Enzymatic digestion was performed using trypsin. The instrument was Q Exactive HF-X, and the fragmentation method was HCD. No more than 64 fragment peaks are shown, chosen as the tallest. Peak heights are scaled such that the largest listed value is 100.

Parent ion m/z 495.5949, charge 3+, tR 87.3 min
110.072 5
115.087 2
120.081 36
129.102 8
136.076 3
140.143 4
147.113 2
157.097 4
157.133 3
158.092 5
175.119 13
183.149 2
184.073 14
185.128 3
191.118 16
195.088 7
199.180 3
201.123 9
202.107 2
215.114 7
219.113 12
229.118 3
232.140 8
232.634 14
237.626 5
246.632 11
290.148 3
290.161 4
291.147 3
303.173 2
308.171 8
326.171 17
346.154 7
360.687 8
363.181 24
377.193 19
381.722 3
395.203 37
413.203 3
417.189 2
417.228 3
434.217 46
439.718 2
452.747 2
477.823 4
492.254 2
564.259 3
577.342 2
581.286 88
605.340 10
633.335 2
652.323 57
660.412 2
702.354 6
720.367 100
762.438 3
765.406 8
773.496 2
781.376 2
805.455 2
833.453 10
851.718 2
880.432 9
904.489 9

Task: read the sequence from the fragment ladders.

The 3+ precursor ion, m/z 495.5949, has neutral mass 1483.763 Da.

The y series is read from the C-terminus and starts from water plus a proton (19.018):
y1 175.119: +156.101 = R
y2 232.140: +57.021 = G
y3 363.181: +131.041 = M
y4 434.217: +71.036 = A
y5 581.286: +147.069 = F
y6 652.323: +71.037 = A
y7 765.406: +113.083 = L/I
y8 880.432: +115.026 = D
What remains between the final y ion and the whole peptide (MH+)? 604.34 = a gap, left open

b ions: N-terminus first, starting mass one proton (1.007):
b2 195.088: +194.081 = a gap that could be G + H
b3 308.171: +113.083 = L/I
b4 395.203: +87.032 = S
b5 492.254: +97.051 = P
b6 605.340: +113.086 = L/I
b7 720.367: +115.027 = D
b8 833.453: +113.086 = L/I
b9 904.489: +71.036 = A

Together the steps give [gap 194.081]LSPLDLAFAMGR, with each open stretch written as its mass. Each L may be isoleucine.

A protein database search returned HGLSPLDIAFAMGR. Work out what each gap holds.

HG accounts for the 194.081 gap (calc. 194.080).
Its calculated mass is 1483.761 Da, and the precursor gives 1483.763.

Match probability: 99%
Peak annotations:
mz,ion
110.072,Imm-H
120.081,Imm-F
157.133,int(IA-CO)
158.092,y1-NH3
175.119,y1
185.128,int(IA)
191.118,int(AF-CO)
195.088,b2
201.123,int(LS)
215.114,y2-NH3
219.113,int(AF)
229.118,int(LD)
232.140,y2
237.626,b5-H2O²⁺
246.632,b5²⁺
290.148,int(AFA)
290.161,b3-H2O
291.147,y5²⁺
303.173,b6²⁺
308.171,b3
326.171,int(PLD)
346.154,y3-NH3
360.687,b7²⁺
363.181,y3
377.193,b4-H2O
395.203,b4
413.203,int(SPLD)
417.189,y4-NH3
417.228,b8²⁺
434.217,y4
452.747,b9²⁺
492.254,b5
564.259,y5-NH3
577.342,a6
581.286,y5
605.340,b6
652.323,y6
702.354,b7-H2O
720.367,b7
765.406,y7
805.455,a8
833.453,b8
880.432,y8
904.489,b9